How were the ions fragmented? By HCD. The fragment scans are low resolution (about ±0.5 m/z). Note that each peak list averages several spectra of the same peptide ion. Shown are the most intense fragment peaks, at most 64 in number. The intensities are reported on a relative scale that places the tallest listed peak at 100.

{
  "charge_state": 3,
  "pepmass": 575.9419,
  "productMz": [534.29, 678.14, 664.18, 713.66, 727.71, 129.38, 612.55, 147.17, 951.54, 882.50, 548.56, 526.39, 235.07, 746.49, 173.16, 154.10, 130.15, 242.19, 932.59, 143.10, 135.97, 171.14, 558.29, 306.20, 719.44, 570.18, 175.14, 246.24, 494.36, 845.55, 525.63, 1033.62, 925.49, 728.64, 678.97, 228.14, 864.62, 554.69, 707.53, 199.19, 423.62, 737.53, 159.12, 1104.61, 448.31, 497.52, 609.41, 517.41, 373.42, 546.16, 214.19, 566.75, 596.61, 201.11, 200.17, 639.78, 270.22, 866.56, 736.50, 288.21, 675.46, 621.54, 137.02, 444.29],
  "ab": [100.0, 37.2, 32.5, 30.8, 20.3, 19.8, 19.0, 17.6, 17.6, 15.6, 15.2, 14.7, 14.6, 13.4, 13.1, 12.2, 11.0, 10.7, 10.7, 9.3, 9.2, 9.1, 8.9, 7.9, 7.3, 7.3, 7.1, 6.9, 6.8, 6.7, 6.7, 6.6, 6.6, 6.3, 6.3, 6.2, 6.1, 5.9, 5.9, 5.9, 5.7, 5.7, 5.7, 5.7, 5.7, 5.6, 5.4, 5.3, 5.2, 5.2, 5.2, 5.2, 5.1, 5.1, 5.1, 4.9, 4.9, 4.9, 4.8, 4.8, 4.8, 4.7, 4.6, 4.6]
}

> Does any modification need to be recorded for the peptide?
Yes: oxidation on M2.

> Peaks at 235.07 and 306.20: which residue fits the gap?
Subtraction gives 71.13, which matches the residue mass of alanine (A) (71.04).

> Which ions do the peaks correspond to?
147.17 is y(1) +K; 246.24 is y(2) +V; 494.36 is y(4) +FT; 609.41 is y(5) +D; 746.49 is y(6) +H; 845.55 is y(7) +V; 932.59 is y(8) +S; 1033.62 is y(9) +T; 1104.61 is y(10) +A; 596.61 is y(11) 2+ +S; 235.07 is b(2) +SM[Oxidation]; 306.20 is b(3) +A; 448.31 is b(5) +AA; 288.21 is b(3)-H2O

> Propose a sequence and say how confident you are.
SM[Oxidation]AAASSATSVHDFTVK (high, 99%)

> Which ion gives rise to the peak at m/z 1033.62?
The ion y(9) gives the peak at m/z 1033.62; it corresponds to the last 9 residues (TSVHDFTVK), charge 1+.

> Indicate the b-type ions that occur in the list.
b2, b3 and b5.

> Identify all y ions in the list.
y1, y2, y4, y5, y6, y7, y8, y9, y10 and y11.